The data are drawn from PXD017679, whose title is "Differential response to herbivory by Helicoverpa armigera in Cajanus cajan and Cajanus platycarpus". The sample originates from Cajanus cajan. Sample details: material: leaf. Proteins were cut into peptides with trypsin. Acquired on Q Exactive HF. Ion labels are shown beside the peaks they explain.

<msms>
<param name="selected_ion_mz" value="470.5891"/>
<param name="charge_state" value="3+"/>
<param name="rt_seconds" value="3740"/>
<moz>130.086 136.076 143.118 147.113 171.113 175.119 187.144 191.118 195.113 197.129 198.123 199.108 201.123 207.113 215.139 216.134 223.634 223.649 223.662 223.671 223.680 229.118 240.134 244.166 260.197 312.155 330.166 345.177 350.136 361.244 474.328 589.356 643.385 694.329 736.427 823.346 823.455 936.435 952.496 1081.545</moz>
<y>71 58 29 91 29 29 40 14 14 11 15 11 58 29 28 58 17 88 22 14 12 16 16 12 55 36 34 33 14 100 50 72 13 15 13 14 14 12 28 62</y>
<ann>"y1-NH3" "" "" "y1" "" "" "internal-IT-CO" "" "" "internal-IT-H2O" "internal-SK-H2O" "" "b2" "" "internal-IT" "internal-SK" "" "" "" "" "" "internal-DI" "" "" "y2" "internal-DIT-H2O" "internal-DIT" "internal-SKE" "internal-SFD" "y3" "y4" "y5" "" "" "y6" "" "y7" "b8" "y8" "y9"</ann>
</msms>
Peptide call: LSKEESFDITLK
Assignment confidence: high
Calculated monoisotopic mass: 1408.7450 Da | Error: +0.4 ppm | Share of listed intensity explained: 68% | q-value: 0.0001 | From protein: galactinol--sucrose galactosyltransferase (KK1_017352, A0A151T700) | Location: 593-604 | Measured neutral mass: 1408.745 Da